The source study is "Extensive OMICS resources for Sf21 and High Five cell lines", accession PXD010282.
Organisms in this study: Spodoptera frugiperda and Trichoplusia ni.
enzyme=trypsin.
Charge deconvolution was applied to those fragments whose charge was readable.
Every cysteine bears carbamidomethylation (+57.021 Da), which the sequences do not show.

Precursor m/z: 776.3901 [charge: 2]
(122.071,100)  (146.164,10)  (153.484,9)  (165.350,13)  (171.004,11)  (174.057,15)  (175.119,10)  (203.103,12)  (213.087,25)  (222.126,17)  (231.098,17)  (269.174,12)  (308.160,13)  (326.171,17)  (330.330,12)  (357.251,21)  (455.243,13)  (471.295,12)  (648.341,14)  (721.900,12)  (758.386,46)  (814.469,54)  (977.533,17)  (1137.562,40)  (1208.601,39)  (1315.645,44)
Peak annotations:
m/z 357.251: y3 +PIK
m/z 471.295: y4 +N
m/z 814.469: y7 +TIE
m/z 977.533: y8 +Y
m/z 1137.562: y9 +C
m/z 1208.601: y10 +A
m/z 231.098: b2 +ET
m/z 213.087: b2-H2O
m/z 326.171: b3-H2O
m/z 203.103: a2
Best candidate: ETIACYTIENPIK (0.99)
Modified residues: only the fixed ones | Monoisotopic mass: 1550.7650 Da | Mass error: +0.4 ppm | Explained intensity: 42% | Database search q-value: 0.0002 | Observed mass: 1550.766 Da